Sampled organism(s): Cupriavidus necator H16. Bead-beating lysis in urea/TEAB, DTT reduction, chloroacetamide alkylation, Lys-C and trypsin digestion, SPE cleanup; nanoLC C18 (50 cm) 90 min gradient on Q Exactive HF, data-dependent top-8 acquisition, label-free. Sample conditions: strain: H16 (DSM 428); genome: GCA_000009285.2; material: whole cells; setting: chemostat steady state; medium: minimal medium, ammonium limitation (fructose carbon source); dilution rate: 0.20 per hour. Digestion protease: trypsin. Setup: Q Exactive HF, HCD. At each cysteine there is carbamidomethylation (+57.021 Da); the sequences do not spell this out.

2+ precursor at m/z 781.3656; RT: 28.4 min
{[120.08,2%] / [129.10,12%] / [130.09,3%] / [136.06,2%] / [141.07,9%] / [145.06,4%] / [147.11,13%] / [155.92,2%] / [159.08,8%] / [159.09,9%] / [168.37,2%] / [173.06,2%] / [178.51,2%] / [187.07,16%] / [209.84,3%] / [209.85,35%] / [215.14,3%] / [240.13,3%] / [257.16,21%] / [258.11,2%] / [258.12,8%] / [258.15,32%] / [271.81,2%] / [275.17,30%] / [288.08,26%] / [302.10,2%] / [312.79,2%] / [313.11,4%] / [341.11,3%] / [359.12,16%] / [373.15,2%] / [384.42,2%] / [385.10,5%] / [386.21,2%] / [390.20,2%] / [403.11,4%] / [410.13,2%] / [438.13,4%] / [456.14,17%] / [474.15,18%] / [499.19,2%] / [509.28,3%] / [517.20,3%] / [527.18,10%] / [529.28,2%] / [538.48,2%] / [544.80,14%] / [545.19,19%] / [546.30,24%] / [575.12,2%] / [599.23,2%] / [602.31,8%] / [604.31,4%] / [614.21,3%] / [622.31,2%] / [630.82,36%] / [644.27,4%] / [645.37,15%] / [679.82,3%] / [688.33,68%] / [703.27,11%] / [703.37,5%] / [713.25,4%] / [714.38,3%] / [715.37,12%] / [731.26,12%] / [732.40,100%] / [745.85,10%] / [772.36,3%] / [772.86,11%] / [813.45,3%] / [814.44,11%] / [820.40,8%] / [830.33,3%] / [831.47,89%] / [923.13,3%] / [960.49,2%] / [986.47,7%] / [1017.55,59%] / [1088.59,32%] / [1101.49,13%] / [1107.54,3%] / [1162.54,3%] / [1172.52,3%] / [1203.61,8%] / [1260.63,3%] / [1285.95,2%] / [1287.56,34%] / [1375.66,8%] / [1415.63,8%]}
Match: ADN(+0.98)GDAWVSVRDQK
Assignment confidence: 99%
Alternative assignments: none
Monoisotopic mass: 1560.7168 Da
Explained intensity: 84%
Bonds covered: 13 of 13
Protein: Chaperone protein DnaK (dnaK, Q0K757)
Residues: 96-109
Organism: Cupriavidus necator
Order taken from the database: none
Peak labels: {"129.10": "y(1)-H2O", "130.09": "y(1)-NH3", "145.06": "internal-N(+0.98)G-CO", "147.11": "y(1)", "159.08": "a(2)", "159.09": "immonium W", "173.06": "internal-N(+0.98)G", "187.07": "b(2)", "257.16": "y(2)-H2O", "258.12": "internal-AW", "258.15": "y(2)-NH3", "275.17": "y(2)", "288.08": "internal-DN(+0.98)G", "302.10": "b(3)", "341.11": "b(4)-H2O", "359.12": "b(4)", "373.15": "internal-DAW", "390.20": "y(3)", "403.11": "internal-DN(+0.98)GD", "456.14": "b(5)-H2O", "474.15": "b(5)", "509.28": "y(8)^2", "527.18": "b(6)-H2O", "529.28": "y(4)-NH3", "544.80": "y(9)^2", "545.19": "b(6)", "546.30": "y(4)", "602.31": "y(10)^2", "622.31": "y(11)-NH3^2", "630.82": "y(11)^2", "645.37": "y(5)", "679.82": "y(12)-NH3^2", "688.33": "y(12)^2", "703.27": "a(7)", "713.25": "b(7)-H2O", "714.38": "y(6)-H2O", "715.37": "y(6)-NH3", "731.26": "b(7)", "732.40": "y(6)", "745.85": "y(13)^2", "772.36": "precursor-H2O^2", "772.86": "precursor-NH3^2", "813.45": "y(7)-H2O", "814.44": "y(7)-NH3", "830.33": "b(8)", "831.47": "y(7)", "1017.55": "y(8)", "1088.59": "y(9)", "1203.61": "y(10)", "1260.63": "y(11)", "1287.56": "b(12)", "1375.66": "y(12)"}